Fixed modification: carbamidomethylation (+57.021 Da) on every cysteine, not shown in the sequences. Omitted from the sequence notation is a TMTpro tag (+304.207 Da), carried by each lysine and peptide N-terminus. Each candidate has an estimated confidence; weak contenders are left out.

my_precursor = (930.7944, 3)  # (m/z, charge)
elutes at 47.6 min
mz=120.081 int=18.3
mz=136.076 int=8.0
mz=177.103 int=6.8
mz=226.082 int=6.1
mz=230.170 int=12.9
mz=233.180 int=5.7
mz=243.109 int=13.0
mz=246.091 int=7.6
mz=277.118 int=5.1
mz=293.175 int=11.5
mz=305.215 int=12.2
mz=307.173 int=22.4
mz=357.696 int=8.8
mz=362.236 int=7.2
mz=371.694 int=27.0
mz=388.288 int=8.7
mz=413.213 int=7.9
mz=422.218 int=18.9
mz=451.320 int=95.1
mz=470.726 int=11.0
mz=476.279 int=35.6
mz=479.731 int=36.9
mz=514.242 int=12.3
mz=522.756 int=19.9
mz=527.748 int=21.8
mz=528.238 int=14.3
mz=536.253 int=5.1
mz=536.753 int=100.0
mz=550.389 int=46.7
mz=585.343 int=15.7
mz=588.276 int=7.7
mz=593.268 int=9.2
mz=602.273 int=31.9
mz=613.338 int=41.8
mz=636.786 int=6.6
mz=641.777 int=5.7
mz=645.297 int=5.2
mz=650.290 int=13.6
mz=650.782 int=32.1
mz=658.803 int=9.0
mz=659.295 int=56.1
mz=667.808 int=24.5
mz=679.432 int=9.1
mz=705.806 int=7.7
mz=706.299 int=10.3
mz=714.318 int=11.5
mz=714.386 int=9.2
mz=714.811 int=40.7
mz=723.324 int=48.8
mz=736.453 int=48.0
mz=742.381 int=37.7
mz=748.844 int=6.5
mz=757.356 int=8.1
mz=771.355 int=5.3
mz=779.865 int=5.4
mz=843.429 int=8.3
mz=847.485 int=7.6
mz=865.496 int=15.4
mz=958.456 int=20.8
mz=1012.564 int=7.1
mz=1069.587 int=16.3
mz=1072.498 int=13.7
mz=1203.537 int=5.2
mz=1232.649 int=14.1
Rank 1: GNHETDNMNQIYGFEGEVK - secure, 99%
Chemical formula: C108[13C]14H186N28[15N]4O40S
Mass error: +1.4 ppm
Share of listed intensity explained: 85%
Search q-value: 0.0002
Measured neutral mass: 2789.361 Da
Order taken from the database: none
Assignments: [(451.320, "y1"), (550.389, "y2"), (679.432, "y3"), (736.453, "y4"), (865.496, "y5"), (1012.564, "y6"), (1069.587, "y7"), (1232.649, "y8"), (362.236, "b1"), (476.279, "b2"), (613.338, "b3"), (307.173, "b3++"), (742.381, "b4"), (371.694, "b4++"), (843.429, "b5"), (422.218, "b5++"), (958.456, "b6"), (479.731, "b6++"), (1072.498, "b7"), (536.753, "b7++"), (1203.537, "b8"), (602.273, "b8++"), (659.295, "b9++"), (723.324, "b10++"), (779.865, "b11++"), (847.485, "y5-H2O"), (413.213, "b5-H2O++"), (470.726, "b6-H2O++"), (527.748, "b7-H2O++"), (528.238, "b7-NH3++"), (593.268, "b8-H2O++"), (650.290, "b9-H2O++"), (650.782, "b9-NH3++"), (714.318, "b10-H2O++"), (714.811, "b10-NH3++"), (771.355, "b11-NH3++"), (585.343, "a3"), (714.386, "a4"), (243.109, "int NQ"), (246.091, "int NM"), (277.118, "int FE"), (120.081, "immonium F"), (136.076, "immonium Y"), (305.215, "cleaved tag")]

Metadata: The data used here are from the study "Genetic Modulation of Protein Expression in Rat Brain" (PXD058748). The sample was sourced from Rattus norvegicus. Sample details: material: whole brain. The digesting enzyme was trypsin. Instrument: Orbitrap Fusion, HCD.